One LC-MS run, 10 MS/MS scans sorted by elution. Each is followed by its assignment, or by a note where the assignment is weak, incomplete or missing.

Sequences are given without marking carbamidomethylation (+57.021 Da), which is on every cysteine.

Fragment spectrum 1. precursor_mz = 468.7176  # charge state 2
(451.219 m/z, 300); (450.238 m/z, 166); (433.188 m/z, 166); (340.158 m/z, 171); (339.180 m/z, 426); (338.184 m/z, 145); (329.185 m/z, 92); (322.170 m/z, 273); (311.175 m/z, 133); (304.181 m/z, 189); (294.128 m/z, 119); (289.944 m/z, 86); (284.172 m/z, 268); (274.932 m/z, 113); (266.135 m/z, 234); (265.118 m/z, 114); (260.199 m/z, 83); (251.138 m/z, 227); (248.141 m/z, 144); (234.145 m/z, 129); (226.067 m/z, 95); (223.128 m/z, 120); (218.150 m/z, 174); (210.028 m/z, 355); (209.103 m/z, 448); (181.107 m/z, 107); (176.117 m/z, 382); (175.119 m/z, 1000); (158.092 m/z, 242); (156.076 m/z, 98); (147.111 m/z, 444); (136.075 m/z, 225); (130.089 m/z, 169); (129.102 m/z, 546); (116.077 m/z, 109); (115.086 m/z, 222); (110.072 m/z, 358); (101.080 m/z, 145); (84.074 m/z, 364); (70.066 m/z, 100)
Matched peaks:
y1	147.111
y1-H2O	129.102
y1-NH3	130.089
a2	115.086
Candidates, best first:
* AAQTSDSEK: 60%

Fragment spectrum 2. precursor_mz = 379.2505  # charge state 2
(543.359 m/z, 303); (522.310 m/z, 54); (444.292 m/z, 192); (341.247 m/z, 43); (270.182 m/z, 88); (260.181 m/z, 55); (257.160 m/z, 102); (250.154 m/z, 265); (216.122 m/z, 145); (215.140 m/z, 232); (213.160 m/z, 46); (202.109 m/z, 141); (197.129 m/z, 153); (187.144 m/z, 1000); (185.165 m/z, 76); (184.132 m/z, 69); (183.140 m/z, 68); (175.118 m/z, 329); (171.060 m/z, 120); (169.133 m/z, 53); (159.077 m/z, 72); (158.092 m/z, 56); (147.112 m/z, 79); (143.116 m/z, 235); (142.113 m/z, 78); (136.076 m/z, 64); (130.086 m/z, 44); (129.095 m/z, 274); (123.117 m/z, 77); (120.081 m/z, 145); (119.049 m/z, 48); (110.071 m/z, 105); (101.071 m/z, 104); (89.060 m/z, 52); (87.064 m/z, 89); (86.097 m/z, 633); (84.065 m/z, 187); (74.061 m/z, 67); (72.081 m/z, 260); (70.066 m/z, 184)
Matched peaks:
y1	175.118
y4	444.292
y5	543.359
b2	215.140
y1-NH3	158.092
y2-NH3	257.160
b2-H2O	197.129
a1	74.061
a2	187.144
internal-LV-CO	185.165
internal-LV	213.160
internal-LVG	270.182
Imm-V	72.081
Imm-L/I	86.097
Candidates, best first:
* TLVGLVR: 95%
Monoisotopic mass: 756.4858 Da; Explained intensity: 55%; Bond coverage: 3 of 6; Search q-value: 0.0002

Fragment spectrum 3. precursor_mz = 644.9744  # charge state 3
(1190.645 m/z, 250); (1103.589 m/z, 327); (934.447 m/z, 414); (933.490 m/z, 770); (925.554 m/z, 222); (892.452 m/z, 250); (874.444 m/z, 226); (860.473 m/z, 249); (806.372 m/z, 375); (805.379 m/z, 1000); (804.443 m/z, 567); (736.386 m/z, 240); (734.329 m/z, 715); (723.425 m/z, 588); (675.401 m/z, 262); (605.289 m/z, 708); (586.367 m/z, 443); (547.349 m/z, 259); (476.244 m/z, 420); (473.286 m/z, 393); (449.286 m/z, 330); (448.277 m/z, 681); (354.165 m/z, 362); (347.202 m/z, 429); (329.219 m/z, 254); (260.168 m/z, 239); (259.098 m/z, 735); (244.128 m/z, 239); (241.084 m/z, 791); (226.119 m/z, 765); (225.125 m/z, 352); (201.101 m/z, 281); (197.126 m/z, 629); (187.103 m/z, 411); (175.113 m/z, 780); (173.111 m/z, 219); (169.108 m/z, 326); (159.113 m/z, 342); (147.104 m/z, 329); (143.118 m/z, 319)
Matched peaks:
y4	473.286
y5	586.367
y6	723.425
y7	860.473
Candidates, best first:
* SSM[Oxidation]LFDTM[Oxidation]QHHLALNR: 90%
Monoisotopic mass: 1931.8982 Da; Explained intensity: 10%; Bond coverage: 4 of 15; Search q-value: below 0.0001
Probable second peptide in the scan: VSGLEEQVSTLK (2+, m/z 645.35): b3 244.128, y4 448.277, y6 675.401, y7 804.443, y8 933.490, y10 1103.589

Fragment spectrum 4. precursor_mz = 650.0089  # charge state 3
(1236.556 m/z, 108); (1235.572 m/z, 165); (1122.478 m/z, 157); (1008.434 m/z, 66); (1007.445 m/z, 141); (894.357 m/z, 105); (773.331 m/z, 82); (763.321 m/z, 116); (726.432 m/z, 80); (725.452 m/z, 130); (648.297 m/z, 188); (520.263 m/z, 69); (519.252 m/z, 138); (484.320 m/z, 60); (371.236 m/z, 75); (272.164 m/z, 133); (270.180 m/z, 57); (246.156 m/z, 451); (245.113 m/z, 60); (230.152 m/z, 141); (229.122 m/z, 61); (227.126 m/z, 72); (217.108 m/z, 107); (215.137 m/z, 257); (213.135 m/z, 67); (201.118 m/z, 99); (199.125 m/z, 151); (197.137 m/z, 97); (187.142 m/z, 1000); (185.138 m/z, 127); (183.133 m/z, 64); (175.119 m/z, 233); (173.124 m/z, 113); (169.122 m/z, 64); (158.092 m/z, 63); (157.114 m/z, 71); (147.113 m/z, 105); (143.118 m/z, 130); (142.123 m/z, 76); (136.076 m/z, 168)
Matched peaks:
y1	175.119
y2	246.156
y5	519.252
y6	648.297
y7	763.321
y8	894.357
y9	1007.445
y10	1122.478
y11	1235.572
b2	215.137
b3	272.164
b4	371.236
b5	484.320
y1-NH3	158.092
a2	187.142
internal-TK	230.152
internal-IGV	270.180
Candidates, best first:
* TIGVITKLDLMDEGTDAR: 99%
Monoisotopic mass: 1946.9983 Da; Explained intensity: 62%; Bond coverage: 13 of 17; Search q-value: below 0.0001

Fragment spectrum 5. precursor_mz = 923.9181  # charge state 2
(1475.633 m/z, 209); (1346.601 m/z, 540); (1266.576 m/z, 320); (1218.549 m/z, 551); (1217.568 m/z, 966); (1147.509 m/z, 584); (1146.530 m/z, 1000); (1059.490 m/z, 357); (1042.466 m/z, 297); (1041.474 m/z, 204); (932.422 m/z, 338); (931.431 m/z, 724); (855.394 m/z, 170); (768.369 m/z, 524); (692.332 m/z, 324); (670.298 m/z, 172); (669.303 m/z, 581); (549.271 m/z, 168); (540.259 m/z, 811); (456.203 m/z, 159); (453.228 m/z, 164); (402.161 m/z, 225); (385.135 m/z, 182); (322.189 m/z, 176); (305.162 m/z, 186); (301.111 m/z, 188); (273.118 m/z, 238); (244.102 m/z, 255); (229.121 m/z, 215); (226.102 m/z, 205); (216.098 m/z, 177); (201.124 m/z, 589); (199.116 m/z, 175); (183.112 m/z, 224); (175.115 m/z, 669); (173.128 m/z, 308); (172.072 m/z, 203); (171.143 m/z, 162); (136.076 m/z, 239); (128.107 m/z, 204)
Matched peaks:
y2	322.189
y3	453.228
y4	540.259
y5	669.303
y6	768.369
y7	931.431
y8	1059.490
y9	1146.530
y10	1217.568
y11	1346.601
y12	1475.633
b2	201.124
y2-NH3	305.162
y8-H2O	1041.474
y8-NH3	1042.466
b2-H2O	183.112
a2	173.128
internal-GN	172.072
internal-SQ	216.098
internal-TGN	273.118
internal-GNE	301.111
internal-TGNE	402.161
Imm-Y	136.076
Candidates, best first:
* VTGNEEASQYVESMFR: 99%
Monoisotopic mass: 1845.8203 Da; Explained intensity: 65%; Bond coverage: 12 of 15; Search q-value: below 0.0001

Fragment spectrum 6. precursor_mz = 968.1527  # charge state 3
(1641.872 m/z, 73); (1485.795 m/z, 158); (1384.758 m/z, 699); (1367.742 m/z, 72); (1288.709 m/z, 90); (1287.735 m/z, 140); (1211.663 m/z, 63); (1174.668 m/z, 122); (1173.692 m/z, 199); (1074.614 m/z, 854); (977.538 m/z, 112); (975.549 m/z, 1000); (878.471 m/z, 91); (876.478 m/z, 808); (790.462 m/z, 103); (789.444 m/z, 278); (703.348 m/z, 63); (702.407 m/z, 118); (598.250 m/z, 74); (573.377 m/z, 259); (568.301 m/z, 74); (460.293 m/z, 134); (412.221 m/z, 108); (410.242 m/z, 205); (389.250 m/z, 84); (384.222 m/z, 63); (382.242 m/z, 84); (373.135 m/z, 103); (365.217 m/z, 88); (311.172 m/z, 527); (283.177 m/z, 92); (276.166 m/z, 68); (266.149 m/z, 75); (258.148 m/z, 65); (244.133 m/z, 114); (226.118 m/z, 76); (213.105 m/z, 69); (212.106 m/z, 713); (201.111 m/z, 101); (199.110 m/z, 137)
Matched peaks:
y2	276.166
y3	389.250
y4	460.293
y5	573.377
y6	702.407
y7	789.444
y8	876.478
y9	975.549
y10	1074.614
y11	1173.692
y12	1287.735
y13	1384.758
b3	244.133
y13-NH3	1367.742
b3-H2O	226.118
b7-H2O	598.250
internal-PNV	311.172
internal-GAED	373.135
internal-PNVV	410.242
internal-VTPN	412.221
Candidates, best first:
* SVGAEDGSSWEGVGVTPNVVVSSELALTR: 90%
Monoisotopic mass: 2901.4356 Da; Explained intensity: 71%; Bond coverage: 13 of 28; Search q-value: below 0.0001

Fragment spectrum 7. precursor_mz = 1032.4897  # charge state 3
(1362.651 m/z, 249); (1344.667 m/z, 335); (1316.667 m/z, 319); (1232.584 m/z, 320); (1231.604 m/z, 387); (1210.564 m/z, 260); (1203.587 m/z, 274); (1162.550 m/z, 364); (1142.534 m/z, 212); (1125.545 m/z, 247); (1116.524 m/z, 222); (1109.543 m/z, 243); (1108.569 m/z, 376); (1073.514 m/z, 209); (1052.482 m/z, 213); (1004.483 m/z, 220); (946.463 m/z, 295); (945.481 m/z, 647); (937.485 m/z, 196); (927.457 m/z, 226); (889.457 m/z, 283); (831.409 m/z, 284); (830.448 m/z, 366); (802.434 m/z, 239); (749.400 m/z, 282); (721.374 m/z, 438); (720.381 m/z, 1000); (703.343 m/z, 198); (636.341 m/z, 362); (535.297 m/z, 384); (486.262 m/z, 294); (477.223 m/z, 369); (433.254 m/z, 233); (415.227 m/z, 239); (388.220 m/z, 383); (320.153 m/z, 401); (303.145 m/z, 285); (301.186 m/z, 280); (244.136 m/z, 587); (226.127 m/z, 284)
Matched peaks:
y4	415.227
y5	486.262
y7	720.381
y10	1116.524
y12	1362.651
b11	1162.550
y7-NH3	703.343
y8-NH3	831.409
Candidates, best first:
* TVLDSGISELM[Oxidation]THM[Oxidation]WFVMHQPHAGNPK: 55%

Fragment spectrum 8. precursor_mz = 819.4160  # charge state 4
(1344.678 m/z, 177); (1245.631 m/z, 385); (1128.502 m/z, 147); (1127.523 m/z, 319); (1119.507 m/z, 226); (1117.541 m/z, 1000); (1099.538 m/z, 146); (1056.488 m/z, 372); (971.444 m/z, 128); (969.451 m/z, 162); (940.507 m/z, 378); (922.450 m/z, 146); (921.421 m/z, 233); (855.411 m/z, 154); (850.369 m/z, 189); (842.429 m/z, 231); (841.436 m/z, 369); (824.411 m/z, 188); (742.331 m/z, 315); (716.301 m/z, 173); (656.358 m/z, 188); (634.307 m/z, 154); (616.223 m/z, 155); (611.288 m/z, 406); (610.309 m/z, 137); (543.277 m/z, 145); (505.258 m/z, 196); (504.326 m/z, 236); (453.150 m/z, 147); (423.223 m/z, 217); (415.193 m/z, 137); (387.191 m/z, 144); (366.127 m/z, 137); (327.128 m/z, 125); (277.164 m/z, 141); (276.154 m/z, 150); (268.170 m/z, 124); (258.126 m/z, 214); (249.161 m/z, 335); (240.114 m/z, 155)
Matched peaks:
y2	276.154
y4	505.258
y5	634.307
y7	850.369
y8	921.421
y10	1117.541
y11	1245.631
y12	1344.678
b5	543.277
b6	656.358
b8	841.436
b9	940.507
y3-NH3	387.191
y10-H2O	1099.538
y17-H2O++	971.444
b3-H2O	268.170
b8-NH3	824.411
internal-SDY	366.127
Candidates, best first:
* VSVEQIANVVLYSSDYYVKPVASEETQEK: 90%
Monoisotopic mass: 3273.6293 Da; Explained intensity: 49%; Bond coverage: 12 of 28; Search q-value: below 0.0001

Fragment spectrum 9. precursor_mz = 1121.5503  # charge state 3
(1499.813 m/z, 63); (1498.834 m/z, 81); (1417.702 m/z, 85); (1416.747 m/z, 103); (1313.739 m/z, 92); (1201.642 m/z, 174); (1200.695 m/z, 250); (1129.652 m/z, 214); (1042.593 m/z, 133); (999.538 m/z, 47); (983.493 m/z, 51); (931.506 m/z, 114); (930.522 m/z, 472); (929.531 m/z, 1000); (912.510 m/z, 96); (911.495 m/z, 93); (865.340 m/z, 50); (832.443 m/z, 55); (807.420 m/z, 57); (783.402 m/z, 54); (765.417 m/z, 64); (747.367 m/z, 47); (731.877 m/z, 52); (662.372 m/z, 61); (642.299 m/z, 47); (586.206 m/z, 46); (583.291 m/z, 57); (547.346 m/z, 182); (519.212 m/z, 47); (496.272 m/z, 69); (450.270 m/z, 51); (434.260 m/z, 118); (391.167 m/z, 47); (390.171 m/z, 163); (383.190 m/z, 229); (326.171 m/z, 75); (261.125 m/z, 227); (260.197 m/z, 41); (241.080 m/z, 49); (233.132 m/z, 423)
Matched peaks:
y2	260.197
y4	434.260
y5	547.346
y6	662.372
y9	929.531
y11	1129.652
y12	1200.695
y15	1498.834
b2	261.125
b3	390.171
b4	519.212
y9-NH3	912.510
b3-CH4SO	326.171
a2	233.132
internal-PGLD	383.190
Candidates, best first:
* M[Oxidation]IEEDTEEEEDKASVLGQLASLPGLDLSSLK: 90%
Monoisotopic mass: 3361.6334 Da; Explained intensity: 60%; Bond coverage: 11 of 30; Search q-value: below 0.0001

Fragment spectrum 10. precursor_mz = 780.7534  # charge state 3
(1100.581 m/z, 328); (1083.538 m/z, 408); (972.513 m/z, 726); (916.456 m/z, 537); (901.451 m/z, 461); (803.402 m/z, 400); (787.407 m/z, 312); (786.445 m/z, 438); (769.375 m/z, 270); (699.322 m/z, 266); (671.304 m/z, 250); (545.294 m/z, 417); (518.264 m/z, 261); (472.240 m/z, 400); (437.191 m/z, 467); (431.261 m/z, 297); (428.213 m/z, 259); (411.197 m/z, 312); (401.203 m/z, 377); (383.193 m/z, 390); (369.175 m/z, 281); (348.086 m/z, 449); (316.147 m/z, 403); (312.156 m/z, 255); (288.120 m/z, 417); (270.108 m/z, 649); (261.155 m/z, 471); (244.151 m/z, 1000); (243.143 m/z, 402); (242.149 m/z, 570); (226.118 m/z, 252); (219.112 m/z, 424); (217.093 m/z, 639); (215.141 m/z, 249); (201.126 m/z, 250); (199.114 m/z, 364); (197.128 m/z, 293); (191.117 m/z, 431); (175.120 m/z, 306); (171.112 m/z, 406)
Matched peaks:
y2	261.155
y4	431.261
y7	786.445
y9	972.513
y10	1100.581
b3	288.120
b4	401.203
b5	472.240
y2-H2O	243.143
y10-NH3	1083.538
b3-H2O	270.108
b4-H2O	383.193
b8-H2O	769.375
internal-AGL	242.149
internal-LQAD	428.213
Candidates, best first:
* ASELAVSEVAGLLQADLQNGLNK: 90%
Monoisotopic mass: 2339.2333 Da; Explained intensity: 40%; Bond coverage: 8 of 22; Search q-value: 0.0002

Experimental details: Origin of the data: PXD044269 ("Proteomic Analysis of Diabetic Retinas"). Sample organism: Mus musculus. The study asks how diabetes changes the retinal proteome and O-glycoproteome in mice. Retinas from streptozotocin-induced diabetic and vehicle-treated control mice were taken 12 weeks after injection and analysed by global GeLC-MS/MS proteomics, with a separate O-glycan enriched workflow. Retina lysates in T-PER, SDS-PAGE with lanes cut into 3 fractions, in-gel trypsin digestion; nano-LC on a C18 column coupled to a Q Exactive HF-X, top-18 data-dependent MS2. Recorded for this sample: strain: C57BL/6J; material: retina; extract: global proteome (no glycan enrichment). The digesting enzyme was trypsin.